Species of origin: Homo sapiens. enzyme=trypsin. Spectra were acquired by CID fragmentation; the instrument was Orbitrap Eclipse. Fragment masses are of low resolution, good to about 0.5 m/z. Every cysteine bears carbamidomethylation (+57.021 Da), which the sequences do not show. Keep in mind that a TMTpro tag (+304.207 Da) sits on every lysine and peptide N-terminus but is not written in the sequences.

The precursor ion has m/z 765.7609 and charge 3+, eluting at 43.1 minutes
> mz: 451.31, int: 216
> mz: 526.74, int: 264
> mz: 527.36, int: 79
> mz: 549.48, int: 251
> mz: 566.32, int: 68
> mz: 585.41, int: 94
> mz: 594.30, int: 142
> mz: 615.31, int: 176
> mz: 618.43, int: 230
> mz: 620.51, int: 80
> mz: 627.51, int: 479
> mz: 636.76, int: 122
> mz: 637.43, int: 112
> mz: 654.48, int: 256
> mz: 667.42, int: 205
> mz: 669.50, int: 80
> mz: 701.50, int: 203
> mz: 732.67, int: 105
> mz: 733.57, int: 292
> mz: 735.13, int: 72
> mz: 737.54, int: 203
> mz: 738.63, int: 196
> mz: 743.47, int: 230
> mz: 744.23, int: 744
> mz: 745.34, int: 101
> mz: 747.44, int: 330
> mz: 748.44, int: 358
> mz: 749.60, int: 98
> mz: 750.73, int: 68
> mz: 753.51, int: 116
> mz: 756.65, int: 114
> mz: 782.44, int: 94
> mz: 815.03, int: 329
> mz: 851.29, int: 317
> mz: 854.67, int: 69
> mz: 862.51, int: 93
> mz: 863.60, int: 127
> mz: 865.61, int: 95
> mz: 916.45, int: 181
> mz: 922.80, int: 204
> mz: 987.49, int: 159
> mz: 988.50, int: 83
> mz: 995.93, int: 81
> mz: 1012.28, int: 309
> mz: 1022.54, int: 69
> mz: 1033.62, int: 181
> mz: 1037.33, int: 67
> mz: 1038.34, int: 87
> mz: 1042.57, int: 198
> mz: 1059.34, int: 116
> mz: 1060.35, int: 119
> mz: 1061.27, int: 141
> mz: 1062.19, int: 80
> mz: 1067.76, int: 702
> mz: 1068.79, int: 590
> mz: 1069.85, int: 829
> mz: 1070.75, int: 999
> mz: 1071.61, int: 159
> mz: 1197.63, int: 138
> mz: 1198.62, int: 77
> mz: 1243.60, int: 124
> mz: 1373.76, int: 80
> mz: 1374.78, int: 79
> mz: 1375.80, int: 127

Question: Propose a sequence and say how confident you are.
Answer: KSIDSNPYDTDK
Confidence: 99%
Also possible: none close

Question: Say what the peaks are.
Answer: 451.31 [y1], 566.32 [y2], 667.42 [y3], 782.44 [y4], 1042.57 [y6], 1243.60 [y8], 737.54 [b1], 627.51 [b6(2+)], 815.03 [b9(2+)], 865.61 [b10(2+)], 618.43 [b6-H2O(2+)], 748.44 [b8-H2O(2+)]

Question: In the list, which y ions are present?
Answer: y1, y2, y3, y4, y6 and y8.